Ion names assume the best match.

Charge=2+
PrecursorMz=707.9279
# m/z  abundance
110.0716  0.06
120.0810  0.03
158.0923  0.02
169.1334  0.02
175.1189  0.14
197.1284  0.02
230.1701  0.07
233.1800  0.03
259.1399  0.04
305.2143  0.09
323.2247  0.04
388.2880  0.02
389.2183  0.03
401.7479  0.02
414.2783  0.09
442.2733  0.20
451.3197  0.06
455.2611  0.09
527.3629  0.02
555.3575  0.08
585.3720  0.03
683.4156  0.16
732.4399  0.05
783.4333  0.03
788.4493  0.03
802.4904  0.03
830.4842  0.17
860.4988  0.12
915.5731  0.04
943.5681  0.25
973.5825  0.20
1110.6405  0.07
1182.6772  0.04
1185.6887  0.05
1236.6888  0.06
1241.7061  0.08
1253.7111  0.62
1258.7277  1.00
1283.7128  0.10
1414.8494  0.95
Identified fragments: H immonium (110.07) | F immonium (120.08) | y1-NH3 (158.09) | y1 (175.12) | y2-NH3 (259.14) | tag ion (305.21) | internal IQF (389.22) | a1 (414.28) | b1 (442.27) | y4-NH3 (455.26) | a2 (527.36) | b2 (555.36) | y5 (585.37) | b3 (683.42) | y6 (732.44) | a4 (802.49) | b4 (830.48) | y7 (860.50) | a5 (915.57) | b5 (943.57) | y8 (973.58) | parent (1414.85)
Best hit: [+304.2071]-HIQFIPVTR
ID confidence: 0.99
Could also be: -
Mods: a TMTpro tag on the N-terminus
Molecular formula: C60[13C]7H108N16[15N]2O15
Precursor error: -0.3 ppm
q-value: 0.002
Observed mass: 1413.841 Da
Order not shown by the fragments: P6-T8

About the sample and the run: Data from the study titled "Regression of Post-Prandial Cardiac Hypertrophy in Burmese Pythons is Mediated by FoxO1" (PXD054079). Organism(s): Python bivittatus. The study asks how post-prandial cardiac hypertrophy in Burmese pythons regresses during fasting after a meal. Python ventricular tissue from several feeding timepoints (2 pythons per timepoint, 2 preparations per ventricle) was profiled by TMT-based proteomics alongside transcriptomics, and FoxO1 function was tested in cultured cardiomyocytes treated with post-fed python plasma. The sample: material: heart ventricle tissue; mixed: pooled feeding timepoints (TMT multiplex). Cleaved with trypsin. Data acquired on Q Exactive HF-X. Fragment peaks have been charge-reduced to 1+ wherever their charge could be determined.